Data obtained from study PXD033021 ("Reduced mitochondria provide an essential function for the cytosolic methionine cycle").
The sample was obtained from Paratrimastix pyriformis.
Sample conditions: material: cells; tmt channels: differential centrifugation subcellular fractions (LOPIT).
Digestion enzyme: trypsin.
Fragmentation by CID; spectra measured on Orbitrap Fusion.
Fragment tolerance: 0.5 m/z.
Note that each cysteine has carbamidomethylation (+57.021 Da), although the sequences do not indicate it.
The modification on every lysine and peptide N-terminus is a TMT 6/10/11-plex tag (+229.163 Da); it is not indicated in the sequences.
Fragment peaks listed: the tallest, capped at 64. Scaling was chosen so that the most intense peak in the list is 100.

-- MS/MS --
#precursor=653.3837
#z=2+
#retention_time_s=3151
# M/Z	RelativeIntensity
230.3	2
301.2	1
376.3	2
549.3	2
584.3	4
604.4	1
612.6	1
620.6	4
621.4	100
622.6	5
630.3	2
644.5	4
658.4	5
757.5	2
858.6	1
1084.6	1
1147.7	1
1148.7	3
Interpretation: AM[Oxidation]TVPGQK 90%
Monoisotopic mass: 1304.7528 Da | Precursor error: +0.0 ppm | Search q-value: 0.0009 | Neutral mass: 1304.753 Da | Order not fixed by the main ion series: M2-T3, P5-Q7
Explained peaks: 658.4 y4, 644.5 precursor-18(2+), 549.3 b3, 630.3 b4-18, 376.3 y1, 301.2 b1